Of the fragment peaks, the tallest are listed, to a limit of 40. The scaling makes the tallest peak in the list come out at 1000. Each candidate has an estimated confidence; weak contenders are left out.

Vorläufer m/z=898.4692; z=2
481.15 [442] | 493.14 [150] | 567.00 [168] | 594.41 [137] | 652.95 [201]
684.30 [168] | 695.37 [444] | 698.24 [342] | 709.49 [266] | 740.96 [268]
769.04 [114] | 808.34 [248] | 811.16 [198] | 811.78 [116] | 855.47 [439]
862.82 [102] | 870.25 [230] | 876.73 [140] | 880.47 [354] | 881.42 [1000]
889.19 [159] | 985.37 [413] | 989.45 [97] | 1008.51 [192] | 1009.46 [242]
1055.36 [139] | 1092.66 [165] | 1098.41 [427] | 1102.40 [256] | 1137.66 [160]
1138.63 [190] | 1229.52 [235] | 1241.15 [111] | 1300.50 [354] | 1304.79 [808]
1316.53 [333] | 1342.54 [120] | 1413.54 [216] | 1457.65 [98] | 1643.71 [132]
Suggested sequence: VLGILAMIDEGETDWK(+6), probability 99%
PTMs: a heavy SILAC label on K16
Molecular formula: C74[13C]6H128N18O26S
Theoretical neutral mass: 1794.9169 Da
Precursor mass error: +3.9 ppm
Protein: Inorganic pyrophosphatase (Ppa1, Q9D819)
Observed mass: 1794.924 Da
Peak assignments:
481.15 [442] (unknown) | 493.14 [150] (y8^2+) | 567.00 [168] (unknown) | 594.41 [137] (unknown) | 652.95 [201] (unknown)
684.30 [168] (y5) | 695.37 [444] (unknown) | 698.24 [342] (b7) | 709.49 [266] (unknown) | 740.96 [268] (y6)
769.04 [114] (unknown) | 808.34 [248] (unknown) | 811.16 [198] (b8) | 811.78 [116] (unknown) | 855.47 [439] (unknown)
862.82 [102] (unknown) | 870.25 [230] (y7) | 876.73 [140] (unknown) | 880.47 [354] (unknown) | 881.42 [1000] (unknown)
889.19 [159] (precursor-H2O^2+) | 985.37 [413] (y8) | 989.45 [97] (unknown) | 1008.51 [192] (unknown) | 1009.46 [242] (unknown)
1055.36 [139] (b10) | 1092.66 [165] (unknown) | 1098.41 [427] (y9) | 1102.40 [256] (unknown) | 1137.66 [160] (unknown)
1138.63 [190] (unknown) | 1229.52 [235] (y10) | 1241.15 [111] (unknown) | 1300.50 [354] (y11) | 1304.79 [808] (unknown)
1316.53 [333] (unknown) | 1342.54 [120] (b13) | 1413.54 [216] (y12) | 1457.65 [98] (b14) | 1643.71 [132] (b15)

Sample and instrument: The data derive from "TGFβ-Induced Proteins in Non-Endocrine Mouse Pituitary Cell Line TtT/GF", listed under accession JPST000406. Source organism: Mus musculus. Conditions of this sample: strain: TtT/GF; material: cultured cells; silac mix: vehicle (light) and SB431542 TGFβ receptor I inhibitor (heavy); fraction: fraction 2. Protein digestion was performed with trypsin. Acquired on LTQ Orbitrap. Expect fragment mass errors of up to 0.5 m/z.